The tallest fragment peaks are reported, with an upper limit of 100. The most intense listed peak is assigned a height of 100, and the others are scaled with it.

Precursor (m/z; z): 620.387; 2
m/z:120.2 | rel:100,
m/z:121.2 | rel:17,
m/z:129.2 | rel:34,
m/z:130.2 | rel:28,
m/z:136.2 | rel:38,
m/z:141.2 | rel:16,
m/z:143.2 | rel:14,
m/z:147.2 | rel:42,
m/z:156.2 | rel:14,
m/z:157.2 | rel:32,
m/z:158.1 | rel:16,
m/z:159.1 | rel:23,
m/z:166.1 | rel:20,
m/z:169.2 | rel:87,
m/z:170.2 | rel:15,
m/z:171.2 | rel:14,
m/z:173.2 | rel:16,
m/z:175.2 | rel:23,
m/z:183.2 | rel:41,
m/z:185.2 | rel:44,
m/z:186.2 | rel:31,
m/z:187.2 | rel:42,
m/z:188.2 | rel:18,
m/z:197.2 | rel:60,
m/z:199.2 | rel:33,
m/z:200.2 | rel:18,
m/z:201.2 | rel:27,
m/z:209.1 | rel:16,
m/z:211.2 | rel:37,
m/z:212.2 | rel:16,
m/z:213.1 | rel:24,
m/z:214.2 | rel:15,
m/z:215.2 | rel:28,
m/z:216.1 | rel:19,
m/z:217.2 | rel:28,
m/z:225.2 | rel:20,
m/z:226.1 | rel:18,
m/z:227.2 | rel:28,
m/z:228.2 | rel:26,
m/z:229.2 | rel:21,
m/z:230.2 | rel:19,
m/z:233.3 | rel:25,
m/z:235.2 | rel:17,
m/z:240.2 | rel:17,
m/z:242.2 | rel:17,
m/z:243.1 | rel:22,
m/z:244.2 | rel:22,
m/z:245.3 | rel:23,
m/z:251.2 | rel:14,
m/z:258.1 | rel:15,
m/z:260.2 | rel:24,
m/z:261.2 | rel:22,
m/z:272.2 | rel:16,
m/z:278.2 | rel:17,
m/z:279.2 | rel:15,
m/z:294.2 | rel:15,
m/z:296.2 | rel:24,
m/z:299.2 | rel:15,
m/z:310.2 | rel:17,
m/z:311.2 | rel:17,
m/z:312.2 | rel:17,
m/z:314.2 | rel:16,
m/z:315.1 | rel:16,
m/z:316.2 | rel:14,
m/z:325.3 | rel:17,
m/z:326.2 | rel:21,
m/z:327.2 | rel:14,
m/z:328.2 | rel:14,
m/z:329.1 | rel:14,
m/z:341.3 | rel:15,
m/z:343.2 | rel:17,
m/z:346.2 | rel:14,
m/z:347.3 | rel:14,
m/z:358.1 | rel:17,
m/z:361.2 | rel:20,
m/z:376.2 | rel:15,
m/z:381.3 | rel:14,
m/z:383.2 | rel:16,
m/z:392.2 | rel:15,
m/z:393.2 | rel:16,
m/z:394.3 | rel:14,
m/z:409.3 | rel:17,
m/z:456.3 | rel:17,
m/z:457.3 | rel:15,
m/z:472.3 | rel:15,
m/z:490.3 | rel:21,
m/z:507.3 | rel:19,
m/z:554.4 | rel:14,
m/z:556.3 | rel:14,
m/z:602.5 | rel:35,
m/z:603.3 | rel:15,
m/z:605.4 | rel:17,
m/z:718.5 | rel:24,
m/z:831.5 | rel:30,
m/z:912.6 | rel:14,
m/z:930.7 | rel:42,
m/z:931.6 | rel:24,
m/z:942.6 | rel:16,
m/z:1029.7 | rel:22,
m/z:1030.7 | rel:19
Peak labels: y1 (147.2), y2 (260.2), y8 (942.6), b2 (185.2), y1-18 (129.2), y2-18 (242.2), a2 (157.2)
Peptide: LAINDILNIIK
Certainty: high, 90%
Mods: none; Molecular formula: C57H102N14O16; Theoretical neutral mass: 1238.7598 Da; Share of listed intensity explained: 9%; Bond coverage: 4 of 10; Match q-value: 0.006; From protein: Ero1-like protein (551535, A0A7M7R7V2); Residues: 347-357; Protein's organism: Apis mellifera; Stretches of unproven order: L1-A2, N4-I9

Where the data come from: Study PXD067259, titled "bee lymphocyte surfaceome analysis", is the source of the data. The sample derives from Apis mellifera. Conditions of this sample: material: hemocytes; extract: cell-surface tryptic shaving peptides. The protein sample was treated with trypsin for digestion. For these measurements the instrument was Orbitrap Exploris 240 and fragmentation was done by HCD. Expect fragment mass errors of up to 0.5 m/z.